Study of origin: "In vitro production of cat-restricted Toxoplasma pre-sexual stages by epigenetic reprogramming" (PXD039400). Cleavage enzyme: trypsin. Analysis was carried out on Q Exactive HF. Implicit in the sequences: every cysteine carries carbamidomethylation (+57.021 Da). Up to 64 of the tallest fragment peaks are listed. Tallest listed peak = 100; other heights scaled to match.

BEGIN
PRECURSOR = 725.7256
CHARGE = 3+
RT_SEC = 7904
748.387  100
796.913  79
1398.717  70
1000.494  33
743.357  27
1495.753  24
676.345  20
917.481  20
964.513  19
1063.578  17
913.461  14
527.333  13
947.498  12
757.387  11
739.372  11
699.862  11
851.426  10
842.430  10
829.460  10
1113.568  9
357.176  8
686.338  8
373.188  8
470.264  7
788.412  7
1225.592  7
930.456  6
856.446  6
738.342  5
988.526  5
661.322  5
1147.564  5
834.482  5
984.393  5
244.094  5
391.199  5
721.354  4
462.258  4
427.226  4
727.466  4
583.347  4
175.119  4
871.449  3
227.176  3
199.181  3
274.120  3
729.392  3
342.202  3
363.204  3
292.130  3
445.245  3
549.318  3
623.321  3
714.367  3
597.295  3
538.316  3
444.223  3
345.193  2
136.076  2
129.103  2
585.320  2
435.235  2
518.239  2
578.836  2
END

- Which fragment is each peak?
  748.387 (y14²⁺); 796.913 (y15²⁺); 1398.717 (y13); 1000.494 (y9); 743.357 (y6); 1495.753 (y14); 917.481 (y17²⁺); 913.461 (y8); 739.372 (y14-H2O²⁺); 699.862 (y13²⁺); 842.430 (y7); 1113.568 (y10); 357.176 (int. LDQ); 686.338 (y5); 470.264 (b4); 244.094 (int. DQ); 583.347 (b5); 175.119 (y1); 227.176 (b2); 199.181 (a2); 342.202 (b3); 136.076 (immonium Y)

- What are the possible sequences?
  ILDQIPPPSTLSAVGPNHYR
Chance of being right: 99%

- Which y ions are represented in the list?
  y1, y5, y6, y7, y8, y9, y10, y13, y14, y15 and y17.

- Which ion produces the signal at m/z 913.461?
  At m/z 913.461 the ion is y8, which denotes the last 8 residues (AVGPNHYR), charge 1+.